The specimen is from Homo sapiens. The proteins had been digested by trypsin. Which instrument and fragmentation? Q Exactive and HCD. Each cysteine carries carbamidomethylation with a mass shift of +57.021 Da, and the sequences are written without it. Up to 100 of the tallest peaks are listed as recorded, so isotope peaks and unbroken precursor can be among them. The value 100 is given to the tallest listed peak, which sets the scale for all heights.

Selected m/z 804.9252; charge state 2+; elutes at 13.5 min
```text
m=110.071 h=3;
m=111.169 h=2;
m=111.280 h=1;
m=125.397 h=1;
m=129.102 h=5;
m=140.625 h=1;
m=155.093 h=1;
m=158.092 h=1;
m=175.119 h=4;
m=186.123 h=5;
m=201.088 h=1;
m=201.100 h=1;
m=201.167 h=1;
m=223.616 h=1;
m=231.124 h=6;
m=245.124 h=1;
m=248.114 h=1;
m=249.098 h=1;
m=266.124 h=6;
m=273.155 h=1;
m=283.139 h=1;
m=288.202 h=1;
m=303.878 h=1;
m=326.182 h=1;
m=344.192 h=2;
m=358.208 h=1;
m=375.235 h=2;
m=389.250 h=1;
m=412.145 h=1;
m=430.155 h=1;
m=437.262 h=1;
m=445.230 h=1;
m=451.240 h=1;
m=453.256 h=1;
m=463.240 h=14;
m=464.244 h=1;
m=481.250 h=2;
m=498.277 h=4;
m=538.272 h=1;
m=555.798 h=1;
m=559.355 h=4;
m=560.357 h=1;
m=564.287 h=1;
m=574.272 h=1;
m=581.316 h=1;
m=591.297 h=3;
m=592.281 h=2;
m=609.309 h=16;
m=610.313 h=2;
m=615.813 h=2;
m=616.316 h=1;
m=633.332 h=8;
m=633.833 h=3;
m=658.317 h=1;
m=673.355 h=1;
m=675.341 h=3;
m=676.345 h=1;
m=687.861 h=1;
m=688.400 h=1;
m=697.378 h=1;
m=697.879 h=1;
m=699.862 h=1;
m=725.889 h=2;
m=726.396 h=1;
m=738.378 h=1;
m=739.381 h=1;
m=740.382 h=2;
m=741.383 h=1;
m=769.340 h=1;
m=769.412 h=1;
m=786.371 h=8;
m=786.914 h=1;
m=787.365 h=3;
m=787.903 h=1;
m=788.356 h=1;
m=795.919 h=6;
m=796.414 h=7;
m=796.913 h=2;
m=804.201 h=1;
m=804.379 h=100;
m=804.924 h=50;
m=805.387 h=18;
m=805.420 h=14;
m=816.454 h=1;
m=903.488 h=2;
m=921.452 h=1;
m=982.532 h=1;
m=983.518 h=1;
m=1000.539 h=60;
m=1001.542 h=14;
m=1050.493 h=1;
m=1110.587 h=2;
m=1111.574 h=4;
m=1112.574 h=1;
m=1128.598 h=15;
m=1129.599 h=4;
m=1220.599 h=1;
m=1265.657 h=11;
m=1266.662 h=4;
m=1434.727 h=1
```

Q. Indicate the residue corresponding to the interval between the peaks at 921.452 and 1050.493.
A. The gap is 129.041, which matches glutamate (E), residue mass 129.043.

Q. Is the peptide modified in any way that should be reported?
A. No modification to report.

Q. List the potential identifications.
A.
- ASGKHQPSQEGLTLR	99%

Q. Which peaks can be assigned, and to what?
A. 1000.54 is y9+ | 804.92 is precursor++ | 609.31 is b6+ | 1128.60 is y10+ | 805.42 is precursor++ isotope | 1001.54 is y9+ isotope | 463.24 is b5-H2O+ | 1265.66 is y11+ | 633.33 is y11++ | 796.41 is precursor-NH3++ | 266.12 is int. HQ | 795.92 is precursor-H2O++ | 186.12 is int. GK | 1129.60 is y10+ isotope | 1111.57 is y10-NH3+ | 559.36 is y5+ | 1266.66 is y11+ isotope | 175.12 is y1+ | 633.83 is y11++ isotope | 110.07 is H immonium | 591.30 is b6-H2O+ | 725.89 is y13++ | 610.31 is b6+ isotope | 903.49 is y8+ | 796.91 is precursor-NH3++ isotope | 481.25 is b5+ | 1110.59 is y10-H2O+ | 344.19 is b4+ | 592.28 is b6-NH3+ | 326.18 is b4-H2O+ | 697.38 is y12++ | 464.24 is b5-H2O+ isotope | 688.40 is y6+ | 1050.49 is b10+ | 983.52 is y9-NH3+ | 1112.57 is y10-NH3+ isotope | 555.80 is y10-H2O++ | 769.41 is y14++ | 982.53 is y9-H2O+ | 389.25 is y3+ | 816.45 is y7+ | 581.32 is a6+ | 726.40 is y13++ isotope | 273.16 is int. SGK | 453.26 is a5+ | 1220.60 is b12+ | 1434.73 is b14+ | 288.20 is y2+ | 697.88 is y12++ isotope | 451.24 is int. GKHQ | 921.45 is b9+ | 158.09 is y1-NH3+ | 560.36 is y5+ isotope

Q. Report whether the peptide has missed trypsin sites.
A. 1 found, after K4.

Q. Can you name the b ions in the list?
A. b4, b5, b6, b9, b10, b12 and b14.

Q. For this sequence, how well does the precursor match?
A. Calc. m/z 804.9263, error -1.3 ppm.